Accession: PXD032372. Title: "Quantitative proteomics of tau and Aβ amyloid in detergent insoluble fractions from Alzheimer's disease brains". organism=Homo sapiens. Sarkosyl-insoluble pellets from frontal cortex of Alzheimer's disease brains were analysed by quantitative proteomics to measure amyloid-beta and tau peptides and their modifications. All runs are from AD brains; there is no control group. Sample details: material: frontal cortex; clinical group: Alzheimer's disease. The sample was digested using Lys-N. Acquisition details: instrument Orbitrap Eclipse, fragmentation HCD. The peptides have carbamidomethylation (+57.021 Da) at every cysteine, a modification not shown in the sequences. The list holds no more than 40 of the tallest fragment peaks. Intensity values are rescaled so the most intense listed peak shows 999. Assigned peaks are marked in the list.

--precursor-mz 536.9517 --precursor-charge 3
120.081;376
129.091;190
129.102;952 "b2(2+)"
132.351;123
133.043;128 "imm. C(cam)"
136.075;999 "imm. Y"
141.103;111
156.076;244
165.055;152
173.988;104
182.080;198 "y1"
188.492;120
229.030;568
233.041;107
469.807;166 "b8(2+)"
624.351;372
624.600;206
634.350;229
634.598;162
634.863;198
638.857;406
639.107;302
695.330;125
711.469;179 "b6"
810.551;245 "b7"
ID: KKLLDLVQQSCNY
Confidence: 90%
Modifications: only the fixed ones
Molecular formula: C70H117N19O22S
Calculated monoisotopic mass: 1607.8341 Da
Intensity explained: 41%
Protein: NHP2-like protein 1 (SNU13, P55769)
Protein positions: 20-32
Neutral mass: 1607.833 Da
Residues the ladder does not order: L3-L6, Q9-N12